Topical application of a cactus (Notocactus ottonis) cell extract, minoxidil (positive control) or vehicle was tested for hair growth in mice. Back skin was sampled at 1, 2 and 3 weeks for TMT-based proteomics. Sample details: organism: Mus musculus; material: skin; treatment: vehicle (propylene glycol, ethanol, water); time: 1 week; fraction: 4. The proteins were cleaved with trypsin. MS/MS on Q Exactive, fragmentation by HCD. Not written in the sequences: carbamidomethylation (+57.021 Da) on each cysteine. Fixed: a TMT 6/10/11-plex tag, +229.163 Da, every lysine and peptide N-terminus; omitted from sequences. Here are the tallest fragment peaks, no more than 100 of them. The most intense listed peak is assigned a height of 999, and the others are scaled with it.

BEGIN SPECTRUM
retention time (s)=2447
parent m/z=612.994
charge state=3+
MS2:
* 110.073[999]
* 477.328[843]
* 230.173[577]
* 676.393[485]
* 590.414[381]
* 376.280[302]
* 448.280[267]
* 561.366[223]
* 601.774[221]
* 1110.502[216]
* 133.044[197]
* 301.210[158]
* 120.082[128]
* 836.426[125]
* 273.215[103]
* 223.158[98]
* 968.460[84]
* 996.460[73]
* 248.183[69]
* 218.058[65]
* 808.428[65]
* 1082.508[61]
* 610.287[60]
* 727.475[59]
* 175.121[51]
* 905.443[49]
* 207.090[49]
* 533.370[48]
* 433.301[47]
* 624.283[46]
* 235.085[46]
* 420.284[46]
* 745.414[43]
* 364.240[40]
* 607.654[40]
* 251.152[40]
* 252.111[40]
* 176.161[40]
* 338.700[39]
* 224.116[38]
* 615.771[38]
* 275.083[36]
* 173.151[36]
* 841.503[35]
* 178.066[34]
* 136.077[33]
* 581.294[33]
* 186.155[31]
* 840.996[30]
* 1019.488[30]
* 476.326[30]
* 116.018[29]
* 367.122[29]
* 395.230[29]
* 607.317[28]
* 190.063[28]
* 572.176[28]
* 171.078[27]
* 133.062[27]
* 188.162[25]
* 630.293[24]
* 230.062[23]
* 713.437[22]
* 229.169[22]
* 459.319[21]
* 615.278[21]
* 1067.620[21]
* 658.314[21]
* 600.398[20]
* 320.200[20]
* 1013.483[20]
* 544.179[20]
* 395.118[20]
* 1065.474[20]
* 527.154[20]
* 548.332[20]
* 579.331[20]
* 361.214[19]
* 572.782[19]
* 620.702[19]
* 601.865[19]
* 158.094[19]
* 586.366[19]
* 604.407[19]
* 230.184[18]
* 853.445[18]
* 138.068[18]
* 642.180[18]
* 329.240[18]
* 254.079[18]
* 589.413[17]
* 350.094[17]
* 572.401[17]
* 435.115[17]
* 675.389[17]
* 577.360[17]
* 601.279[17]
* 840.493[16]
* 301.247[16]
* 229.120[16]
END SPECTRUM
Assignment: AFIDCCNHITK
P(correct): 99%
Formula: C74[13C]8H131N19[15N]2O22S2
Theoretical neutral mass: 1835.9428 Da
Explained intensity: 77%
Bonds covered: 10 of 10
Precursor neutral mass: 1835.960 Da
Matched peaks:
  376.280 y1
  477.328 y2
  590.414 y3
  727.475 y4
  364.240 y4++
  581.294 y7++
  301.210 b1
  448.280 b2
  561.366 b3
  676.393 b4
  836.426 b5
  996.460 b6
  1110.502 b7
  624.283 b8++
  459.319 y2-H2O
  572.401 y3-H2O
  572.782 y7-NH3++
  630.293 y8-NH3++
  615.278 b8-H2O++
  615.771 b8-NH3++
  273.215 a1
  420.284 a2
  533.370 a3
  808.428 a5
  968.460 a6
  1082.508 a7
  607.317 precursor-NH3+++
  223.158 int(HI-CO)
  224.116 int(NH-CO)
  229.120 int(ID)
  251.152 int(HI)
  252.111 int(NH)
  275.083 int(CN)
  435.115 int(CCN)
  572.176 int(CCNH)
  110.073 immonium H
  120.082 immonium F
  133.044 immonium C(cam)
  230.173 tag ion
  607.654 precursor-NH3+++ 13C